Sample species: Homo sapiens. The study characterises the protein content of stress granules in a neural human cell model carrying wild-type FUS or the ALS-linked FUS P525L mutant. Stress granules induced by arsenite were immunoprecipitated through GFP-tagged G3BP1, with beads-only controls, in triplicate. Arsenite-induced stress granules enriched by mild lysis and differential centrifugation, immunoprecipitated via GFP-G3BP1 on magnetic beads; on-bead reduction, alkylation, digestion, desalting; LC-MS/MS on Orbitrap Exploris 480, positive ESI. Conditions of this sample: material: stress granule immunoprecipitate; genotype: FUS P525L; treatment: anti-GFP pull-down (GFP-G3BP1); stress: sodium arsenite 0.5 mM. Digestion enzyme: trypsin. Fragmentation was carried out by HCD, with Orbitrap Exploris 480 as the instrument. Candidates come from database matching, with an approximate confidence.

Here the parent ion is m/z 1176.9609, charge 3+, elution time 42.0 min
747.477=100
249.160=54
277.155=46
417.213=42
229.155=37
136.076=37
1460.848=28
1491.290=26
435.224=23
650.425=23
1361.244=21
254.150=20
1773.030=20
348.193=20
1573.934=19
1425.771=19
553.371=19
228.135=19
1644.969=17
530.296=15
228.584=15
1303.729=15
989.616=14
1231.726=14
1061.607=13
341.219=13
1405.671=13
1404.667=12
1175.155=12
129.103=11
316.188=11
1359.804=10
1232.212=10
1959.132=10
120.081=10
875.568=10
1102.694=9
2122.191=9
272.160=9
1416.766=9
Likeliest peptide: YIASIMEN[+0.9840]GSLNIYSVQALTQEINKPPPPLVK, secure
Mods: deamidation on N8
Elemental formula: C160H258N38O49S
Calculated monoisotopic mass: 3527.8586 Da
Precursor mass error: +0.7 ppm
Explained intensity: 90%
Cleavages seen: 21 of 31
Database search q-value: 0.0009
From protein: TBC1 domain family member 31 (TBC1D31, Q96DN5)
Species: Homo sapiens
Observed mass: 3527.861 Da
Peak annotations: y1-18 (129.103), Imm-Y (136.076), internal LN (228.135), y2-17 (229.155), a2 (249.160), internal IAS-18 (254.150), internal IAS (272.160), b2 (277.155), internal LNI (341.219), b3 (348.193), b4-18 (417.213), b4 (435.224), b5-18 (530.296), y5 (553.371), y6 (650.425), y7 (747.477), y8 (875.568), y9 (989.616), y19^2+ (1061.607), y10 (1102.694), y21^2+ (1175.155), y24^2+ (1303.729), y12 (1359.804), y25^2+ (1361.244), y26-18^2+ (1416.766), y26^2+ (1425.771), y13 (1460.848), y27^2+ (1491.290), y14 (1573.934), y15 (1644.969), y16 (1773.030), y18 (1959.132), y19 (2122.191)